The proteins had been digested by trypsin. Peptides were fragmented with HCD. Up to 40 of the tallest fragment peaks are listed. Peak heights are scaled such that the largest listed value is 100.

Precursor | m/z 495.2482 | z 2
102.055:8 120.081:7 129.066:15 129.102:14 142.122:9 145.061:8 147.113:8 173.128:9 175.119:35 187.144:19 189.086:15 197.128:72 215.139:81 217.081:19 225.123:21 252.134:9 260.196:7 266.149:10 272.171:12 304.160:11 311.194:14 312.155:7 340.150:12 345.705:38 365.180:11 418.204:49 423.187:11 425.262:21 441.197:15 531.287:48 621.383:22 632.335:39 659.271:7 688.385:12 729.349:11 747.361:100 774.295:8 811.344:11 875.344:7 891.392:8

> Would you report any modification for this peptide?
None to report.

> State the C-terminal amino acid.
That is arginine (R).

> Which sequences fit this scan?
EIDTLNER (99%)

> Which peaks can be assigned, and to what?
102.055  a1
175.119  y1
189.086  int DT-CO
215.139  a2
217.081  int DT
225.123  b2-H2O
266.149  y4 2+
304.160  y2
340.150  b3-H2O
365.180  y6-H2O 2+
418.204  y3
441.197  b4-H2O
531.287  y4
632.335  y5
729.349  y6-H2O
747.361  y6

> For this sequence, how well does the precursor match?
Error in ppm: -0.7 (calculated m/z 495.2485).

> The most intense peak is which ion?
That's y6 at m/z 747.361, in other words the last 6 residues (DTLNER), charge 1+.

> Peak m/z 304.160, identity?
m/z 304.160 is identified as y2, representing the last 2 residues (ER), charge 1+.